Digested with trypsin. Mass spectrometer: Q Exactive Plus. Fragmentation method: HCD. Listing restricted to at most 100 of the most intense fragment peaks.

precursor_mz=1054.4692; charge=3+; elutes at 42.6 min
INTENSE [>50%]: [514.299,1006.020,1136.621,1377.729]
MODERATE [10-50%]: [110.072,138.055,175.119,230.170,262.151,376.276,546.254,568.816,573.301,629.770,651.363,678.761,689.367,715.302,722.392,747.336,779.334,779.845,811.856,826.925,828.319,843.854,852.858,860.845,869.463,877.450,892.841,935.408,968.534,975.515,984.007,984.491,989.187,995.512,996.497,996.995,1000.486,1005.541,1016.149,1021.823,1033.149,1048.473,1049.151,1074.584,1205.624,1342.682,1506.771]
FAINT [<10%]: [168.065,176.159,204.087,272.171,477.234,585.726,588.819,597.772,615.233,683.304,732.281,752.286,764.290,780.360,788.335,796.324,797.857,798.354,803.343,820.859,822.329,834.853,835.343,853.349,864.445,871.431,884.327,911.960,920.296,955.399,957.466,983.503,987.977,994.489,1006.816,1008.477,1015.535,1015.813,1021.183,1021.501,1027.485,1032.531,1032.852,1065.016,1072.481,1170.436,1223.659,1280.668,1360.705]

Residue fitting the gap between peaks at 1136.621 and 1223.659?
Observed 87.038, residue mass 87.032, matched to serine (S).

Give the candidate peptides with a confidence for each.
(tmt)-SC(cam)S(ph)M(ox)ELHGEGNQEPGSPAVFAHPLER
Confidence in the match: 90%
Also possible: (tmt)-S(ph)C(cam)SM(ox)ELHGEGNQEPGSPAVFAHPLER, probability 5%

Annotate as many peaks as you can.
175.119 [y_1], 514.299 [y_4], 651.363 [y_5], 722.392 [y_6], 869.463 [y_7], 968.534 [y_8], 1136.621 [y_10], 568.816 [y_10(2+)], 1223.659 [y_11], 1280.668 [y_12], 1377.729 [y_13], 689.367 [y_13(2+)], 1506.771 [y_14], 996.497 [y_19(2+)], 1065.016 [y_20(2+)], 477.234 [b_2], 920.296 [b_5], 1170.436 [b_7], 585.726 [b_7(2+)], 678.761 [b_9(2+)], 764.290 [b_11(2+)], 828.319 [b_12(2+)], 892.841 [b_13(2+)], 1205.624 [y_11-H2O], 1360.705 [y_13-NH3], 987.977 [y_19-NH3(2+)], 546.254 [b_3-H3PO4], 822.329 [b_5-H3PO4], 935.408 [b_6-H3PO4], 1072.481 [b_7-H3PO4], 629.770 [b_9-H3PO4(2+)], 715.302 [b_11-H3PO4(2+)], 779.334 [b_12-H3PO4(2+)], 843.854 [b_13-H3PO4(2+)], 884.327 [b_13-NH3(2+)], 1021.823 [prec-H3PO4(3+)], 1048.473 [prec-H2O(3+)], 110.072 [imm H], 230.170 [whole tag]

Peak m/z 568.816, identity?
That's y_10(2+) at m/z 568.816, in other words the last 10 residues (PAVFAHPLER), charge 2+.

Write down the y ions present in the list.
y1, y4, y5, y6, y7, y8, y10, y11, y12, y13, y14, y19 and y20.

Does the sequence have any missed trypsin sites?
No site was missed.